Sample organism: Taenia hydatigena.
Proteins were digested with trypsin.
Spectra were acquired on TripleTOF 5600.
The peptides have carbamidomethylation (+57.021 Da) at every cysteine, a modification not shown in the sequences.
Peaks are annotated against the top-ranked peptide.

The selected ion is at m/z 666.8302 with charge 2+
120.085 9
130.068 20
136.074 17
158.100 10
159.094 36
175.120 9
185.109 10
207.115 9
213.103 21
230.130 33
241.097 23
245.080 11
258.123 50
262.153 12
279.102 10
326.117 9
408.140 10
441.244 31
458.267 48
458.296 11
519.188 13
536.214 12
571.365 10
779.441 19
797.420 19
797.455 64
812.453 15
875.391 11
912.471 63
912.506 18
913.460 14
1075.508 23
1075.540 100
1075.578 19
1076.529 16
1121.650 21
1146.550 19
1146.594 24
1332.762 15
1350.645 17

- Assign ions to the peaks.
  175.120 = y1 +R, 262.153 = y2 +S, 458.267 = y4 +PV, 571.365 = y5 +L, 797.455 = y7 +EP, 912.471 = y8 +D, 1075.540 = y9 +Y, 1146.594 = y10 +A, 258.123 = b2 +WA, 536.214 = b4 +YD, 875.391 = b7 +EPL, 441.244 = y4-NH3, 779.441 = y7-H2O, 230.130 = a2, 408.140 = YDE internal, 136.074 = imm Y, 159.094 = imm W

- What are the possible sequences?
  WAYDEPLPVSR
Confidence: 99%
Not ruled out: none

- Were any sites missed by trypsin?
  No.

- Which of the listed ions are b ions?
  b2, b4 and b7.

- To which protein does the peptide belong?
  Cyclin-H (TcWFU_004079, A0ABR4QS32, Taenia crassiceps), residues 73 to 83 (not unique: other genes encoding it, 1).